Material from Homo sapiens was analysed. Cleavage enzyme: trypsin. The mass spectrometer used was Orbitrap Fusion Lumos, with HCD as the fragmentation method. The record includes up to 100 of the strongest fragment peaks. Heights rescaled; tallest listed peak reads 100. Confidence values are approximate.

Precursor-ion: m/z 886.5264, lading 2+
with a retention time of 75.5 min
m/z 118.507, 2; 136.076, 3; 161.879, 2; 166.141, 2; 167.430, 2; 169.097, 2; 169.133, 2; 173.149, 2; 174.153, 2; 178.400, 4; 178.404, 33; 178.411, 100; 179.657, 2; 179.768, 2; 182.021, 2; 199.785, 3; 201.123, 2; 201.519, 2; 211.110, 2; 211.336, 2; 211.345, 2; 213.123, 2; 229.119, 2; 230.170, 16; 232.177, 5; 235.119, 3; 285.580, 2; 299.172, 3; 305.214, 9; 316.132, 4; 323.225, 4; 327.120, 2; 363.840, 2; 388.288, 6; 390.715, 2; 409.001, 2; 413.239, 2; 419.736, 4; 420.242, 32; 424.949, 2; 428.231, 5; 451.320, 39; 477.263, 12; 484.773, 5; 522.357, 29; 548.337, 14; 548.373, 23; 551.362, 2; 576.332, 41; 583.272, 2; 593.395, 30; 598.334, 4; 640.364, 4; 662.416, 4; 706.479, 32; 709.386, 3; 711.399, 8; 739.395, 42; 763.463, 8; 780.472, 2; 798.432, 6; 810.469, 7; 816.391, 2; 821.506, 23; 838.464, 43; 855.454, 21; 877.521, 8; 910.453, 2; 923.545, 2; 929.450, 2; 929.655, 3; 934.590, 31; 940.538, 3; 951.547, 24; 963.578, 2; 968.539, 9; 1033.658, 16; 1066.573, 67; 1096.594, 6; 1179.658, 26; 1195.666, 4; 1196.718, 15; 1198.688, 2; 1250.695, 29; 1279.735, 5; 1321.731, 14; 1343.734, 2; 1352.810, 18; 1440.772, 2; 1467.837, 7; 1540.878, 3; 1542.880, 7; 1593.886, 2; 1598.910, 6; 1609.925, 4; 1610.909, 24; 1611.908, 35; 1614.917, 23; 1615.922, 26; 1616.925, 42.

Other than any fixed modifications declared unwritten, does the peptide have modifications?
Yes. Mods: a TMTpro tag on the N-terminus and a TMTpro tag on K11.

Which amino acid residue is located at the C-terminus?
K = lysine.

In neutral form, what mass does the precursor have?
M = (m/z − 1.00728) × 2 = 1771.038 Da.

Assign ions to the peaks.
136.076	imm Y
201.123	int LD-CO
229.119	int LD
305.214	intact tag
413.239	int LDLA
420.242	b(1)+
451.320	y(1)+
477.263	b(2)+
522.357	y(2)+
548.337	a(3)+
576.332	b(3)+
593.395	y(3)+
706.479	y(4)+
711.399	a(4)+
739.395	b(4)+
810.469	a(5)+
821.506	y(5)+
838.464	b(5)+
877.521	p-H2O++
934.590	y(6)+
951.547	b(6)+
1033.658	y(7)+
1066.573	b(7)+
1179.658	b(8)+
1196.718	y(8)+
1250.695	b(9)+
1321.731	b(10)+
1352.810	y(10)+

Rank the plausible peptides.
#1 (+304.21)-DGVYVLDLAAK(+304.21)	near certain

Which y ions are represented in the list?
y1, y2, y3, y4, y5, y6, y7, y8 and y10.

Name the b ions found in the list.
b1, b2, b3, b4, b5, b6, b7, b8, b9 and b10.

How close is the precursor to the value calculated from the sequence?
A theoretical m/z of 886.5261 puts the error at +0.3 ppm.

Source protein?
ATP-citrate synthase (ACLY, P53396), residues 210 to 220.